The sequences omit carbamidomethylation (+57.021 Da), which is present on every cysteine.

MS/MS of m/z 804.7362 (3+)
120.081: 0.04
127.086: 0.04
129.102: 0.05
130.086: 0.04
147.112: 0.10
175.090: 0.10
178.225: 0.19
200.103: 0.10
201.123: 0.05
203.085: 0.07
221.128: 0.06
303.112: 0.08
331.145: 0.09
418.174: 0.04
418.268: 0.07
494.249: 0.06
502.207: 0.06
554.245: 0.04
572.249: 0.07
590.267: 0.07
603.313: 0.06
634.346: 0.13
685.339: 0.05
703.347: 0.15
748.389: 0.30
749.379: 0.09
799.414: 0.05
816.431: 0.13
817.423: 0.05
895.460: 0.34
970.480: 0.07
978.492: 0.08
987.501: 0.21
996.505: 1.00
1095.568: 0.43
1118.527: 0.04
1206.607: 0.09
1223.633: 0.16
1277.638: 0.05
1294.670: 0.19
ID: AMQSTALINGMAQVTFNSETAVK
Est. probability: 0.99
Modified residues: none
Chemical formula: C102H170N28O35S2
Monoisotopic mass: 2411.1825 Da
Mass error: +1.8 ppm
Backbone bonds with an ion: 16 of 22
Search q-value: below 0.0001
Fragment assignments:
996.505  y9+
1095.568  y10+
895.460  y8+
748.389  y7+
987.501  b10+
1294.670  y12+
1223.633  y11+
703.347  b7+
634.346  y6+
816.431  b8+
175.090  a2+
147.112  y1+
200.103  AQ internal
1206.607  y11-NH3+
331.145  b3+
978.492  y9-H2O+
303.112  NGM internal
590.267  b6+
970.480  b10-NH3+
572.249  b6-H2O+
418.268  y4+
203.085  b2+
603.313  y11-H2O++
502.207  b5-NH3+
799.414  b8-NH3+
201.123  y4-NH3++
129.102  y1-H2O+
685.339  b7-H2O+
1277.638  y12-NH3+
130.086  y1-NH3+
1118.527  b11+
120.081  immonium F
418.174  b4+

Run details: The proteins underwent trypsin digestion. Recorded with HCD fragmentation (instrument: Orbitrap Fusion Lumos).